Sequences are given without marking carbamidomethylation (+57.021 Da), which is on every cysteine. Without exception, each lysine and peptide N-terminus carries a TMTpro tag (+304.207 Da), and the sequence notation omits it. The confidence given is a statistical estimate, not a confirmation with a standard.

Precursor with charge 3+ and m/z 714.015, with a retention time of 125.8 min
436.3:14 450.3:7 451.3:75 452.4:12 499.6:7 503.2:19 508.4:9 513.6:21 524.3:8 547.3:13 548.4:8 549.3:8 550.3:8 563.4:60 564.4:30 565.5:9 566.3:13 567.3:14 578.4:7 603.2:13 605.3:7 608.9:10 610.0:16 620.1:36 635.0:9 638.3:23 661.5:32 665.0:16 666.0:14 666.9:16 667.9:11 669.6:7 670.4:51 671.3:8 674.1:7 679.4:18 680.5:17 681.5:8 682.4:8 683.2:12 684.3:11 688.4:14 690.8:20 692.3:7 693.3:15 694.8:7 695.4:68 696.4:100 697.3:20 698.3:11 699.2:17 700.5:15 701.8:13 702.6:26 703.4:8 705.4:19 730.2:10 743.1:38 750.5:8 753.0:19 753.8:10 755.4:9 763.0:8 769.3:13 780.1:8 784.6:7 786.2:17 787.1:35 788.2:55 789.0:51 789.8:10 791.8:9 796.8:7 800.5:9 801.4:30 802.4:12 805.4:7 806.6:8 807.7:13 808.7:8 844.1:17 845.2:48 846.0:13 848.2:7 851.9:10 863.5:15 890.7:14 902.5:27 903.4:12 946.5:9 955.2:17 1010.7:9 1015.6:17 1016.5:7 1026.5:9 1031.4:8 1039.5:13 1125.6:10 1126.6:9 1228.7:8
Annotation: 524.3 is y4, 638.3 is y5 +N, 801.4 is y6 +Y, 902.5 is y7 +T, 1015.6 is y8 +L, 508.4 is y8^2, 436.3 is b1 +M, 863.5 is b5, 1026.5 is b6 +Y, 1125.6 is b7 +V, 563.4 is b7^2, 620.1 is b8^2 +L, 670.4 is b9^2 +T, 890.7 is b12^2 +YNY, 955.2 is b13^2 +E, 661.5 is b9-H2O^2, 743.1 is b10-H2O^2, 802.4 is y6 13C, 903.4 is y7 13C, 1016.5 is y8 13C, 1126.6 is b7 13C
Peptide: MPSQDYVLTYNYEGR
Probability correct: 99%
Modified residues: only the fixed ones | Share of listed intensity explained: 26% | Cleavages seen: 10 of 14 | Neutral mass: 2139.023 Da | Stretches of unproven order: P2-D5, G14-R15

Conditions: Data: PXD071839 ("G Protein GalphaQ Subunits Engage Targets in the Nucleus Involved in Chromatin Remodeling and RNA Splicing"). Taxonomy: Homo sapiens. Sample details: strain: HEK293A; material: cells; extract: streptavidin pulldown of biotinylated proteins; multiplexed conditions: Galphaq(Q209L)-TurboID, Galphaq(wild type)-TurboID, TurboID-CaaX control. The sample was digested using trypsin. Acquisition details: instrument Orbitrap Fusion, fragmentation CID. Fragments were measured at unit resolution, so match them within 0.5 m/z.